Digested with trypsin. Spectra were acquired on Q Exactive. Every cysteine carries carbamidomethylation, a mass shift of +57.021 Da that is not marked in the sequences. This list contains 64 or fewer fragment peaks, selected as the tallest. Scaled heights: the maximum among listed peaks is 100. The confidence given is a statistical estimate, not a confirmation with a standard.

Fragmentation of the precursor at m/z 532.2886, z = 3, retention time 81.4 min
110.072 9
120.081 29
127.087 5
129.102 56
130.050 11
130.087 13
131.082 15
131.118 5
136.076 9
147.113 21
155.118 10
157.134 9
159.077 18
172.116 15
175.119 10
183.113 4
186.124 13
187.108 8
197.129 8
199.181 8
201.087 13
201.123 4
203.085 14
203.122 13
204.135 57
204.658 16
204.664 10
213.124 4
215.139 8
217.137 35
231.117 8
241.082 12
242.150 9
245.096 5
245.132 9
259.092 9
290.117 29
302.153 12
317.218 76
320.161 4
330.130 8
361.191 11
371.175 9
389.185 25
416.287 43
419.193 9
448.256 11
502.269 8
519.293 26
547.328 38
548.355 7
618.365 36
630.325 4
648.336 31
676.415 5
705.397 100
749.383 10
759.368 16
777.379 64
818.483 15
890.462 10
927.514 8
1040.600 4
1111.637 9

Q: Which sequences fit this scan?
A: KTFAAEEISAMVLGK
Posterior probability: 0.99

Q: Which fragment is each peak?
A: 147.113 y1, 204.135 y2, 317.218 y3, 416.287 y4, 547.328 y5, 618.365 y6, 705.397 y7, 818.483 y8, 448.256 b4, 519.293 b5, 648.336 b6, 777.379 b7, 890.462 b8, 129.102 y1-H2O, 130.087 y1-NH3, 186.124 y2-H2O, 187.108 y2-NH3, 213.124 b2-NH3, 502.269 b5-NH3, 630.325 b6-H2O, 759.368 b7-H2O, 749.383 a7, 131.082 int(SA-CO), 159.077 int(SA), 183.113 int(IS-H2O), 201.087 int(AE), 201.123 int(IS), 203.085 int(AM), 203.122 int(MV-CO), 231.117 int(MV), 241.082 int(EE-H2O), 259.092 int(EE), 290.117 int(SAM), 302.153 int(AMV), 320.161 int(TFA), 330.130 int(AEE), 389.185 int(SAMV), 419.193 int(FAAE), 120.081 immonium F
Probably co-isolated: MLIQALNHQLFIR (3+), giving 175.119 y1, 245.132 b2, 548.355 y4, 676.415 y5, 927.514 y7, 1040.600 y8, 1111.637 y9